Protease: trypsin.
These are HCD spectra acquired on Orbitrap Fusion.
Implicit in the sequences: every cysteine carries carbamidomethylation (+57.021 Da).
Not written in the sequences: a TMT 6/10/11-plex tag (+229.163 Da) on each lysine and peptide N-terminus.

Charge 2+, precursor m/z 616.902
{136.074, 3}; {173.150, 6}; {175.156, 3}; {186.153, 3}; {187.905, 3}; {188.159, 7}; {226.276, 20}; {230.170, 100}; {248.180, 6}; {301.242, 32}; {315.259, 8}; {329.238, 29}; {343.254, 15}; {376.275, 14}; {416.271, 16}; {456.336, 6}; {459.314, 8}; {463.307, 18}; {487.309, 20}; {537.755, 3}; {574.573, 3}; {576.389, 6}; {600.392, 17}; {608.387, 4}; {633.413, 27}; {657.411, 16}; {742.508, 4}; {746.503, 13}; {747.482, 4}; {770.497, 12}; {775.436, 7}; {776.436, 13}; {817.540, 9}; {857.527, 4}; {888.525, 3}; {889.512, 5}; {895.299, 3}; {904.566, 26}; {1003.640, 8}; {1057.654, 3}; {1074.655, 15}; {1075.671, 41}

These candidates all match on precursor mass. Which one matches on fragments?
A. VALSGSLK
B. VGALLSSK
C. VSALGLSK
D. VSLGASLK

Pick C, VSALGLSK.

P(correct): 99%
Fragment assignments:
| m/z | ion |
|---|---|
| 230.170 | whole tag |
| 301.242 | a1+ |
| 329.238 | b1+ |
| 376.275 | y1+ |
| 416.271 | b2+ |
| 459.314 | a3+ |
| 463.307 | y2+ |
| 487.309 | b3+ |
| 576.389 | y3+ |
| 600.392 | b4+ |
| 608.387 | precursor-NH3++ |
| 633.413 | y4+ |
| 657.411 | b5+ |
| 746.503 | y5+ |
| 770.497 | b6+ |
| 817.540 | y6+ |
| 857.527 | b7+ |
| 904.566 | y7+ |